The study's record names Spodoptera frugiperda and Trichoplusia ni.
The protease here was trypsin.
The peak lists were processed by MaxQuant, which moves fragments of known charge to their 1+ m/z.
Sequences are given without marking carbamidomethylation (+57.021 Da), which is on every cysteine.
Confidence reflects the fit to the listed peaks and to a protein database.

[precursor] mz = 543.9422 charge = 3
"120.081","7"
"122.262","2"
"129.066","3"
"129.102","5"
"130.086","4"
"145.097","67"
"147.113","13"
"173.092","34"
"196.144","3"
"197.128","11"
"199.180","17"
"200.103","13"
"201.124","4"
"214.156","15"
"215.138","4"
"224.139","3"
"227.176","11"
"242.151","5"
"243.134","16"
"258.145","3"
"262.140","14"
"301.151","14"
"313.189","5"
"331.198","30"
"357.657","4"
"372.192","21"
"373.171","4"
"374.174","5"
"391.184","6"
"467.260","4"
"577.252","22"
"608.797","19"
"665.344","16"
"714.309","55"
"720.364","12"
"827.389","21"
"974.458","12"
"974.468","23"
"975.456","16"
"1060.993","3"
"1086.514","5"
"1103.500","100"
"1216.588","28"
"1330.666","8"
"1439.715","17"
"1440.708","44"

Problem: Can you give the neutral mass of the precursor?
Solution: 1628.805 Da. Working: subtract the proton mass 1.00728 from the m/z, then multiply by 3.

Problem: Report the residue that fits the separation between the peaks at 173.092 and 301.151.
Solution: That is a gap of 128.059, so it matches glutamine (Q) (residue mass 128.059).

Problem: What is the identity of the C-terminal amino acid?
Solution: Lysine, i.e. K.

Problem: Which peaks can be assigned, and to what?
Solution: 120.081 F immonium, 129.102 y1-H2O, 130.086 y1-NH3, 145.097 a2, 147.113 y1, 173.092 b2, 199.180 internal LI-CO, 200.103 internal AQ, 214.156 internal QL-CO, 215.138 internal IE-CO, 227.176 internal LI, 242.151 internal QL, 243.134 internal IE, 262.140 y2, 301.151 b3, 313.189 internal AQL, 357.657 y6²⁺, 373.171 y3-H2O, 391.184 y3, 577.252 y5, 608.797 y10²⁺, 665.344 y11²⁺, 714.309 y6, 720.364 y12-H2O²⁺, 827.389 y7, 974.458 y8, 1103.500 y9, 1216.588 y10, 1439.715 y12-H2O, 1440.708 y12-NH3

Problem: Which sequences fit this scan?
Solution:
1. TAQLIEFLHADEDK (confidence 0.99)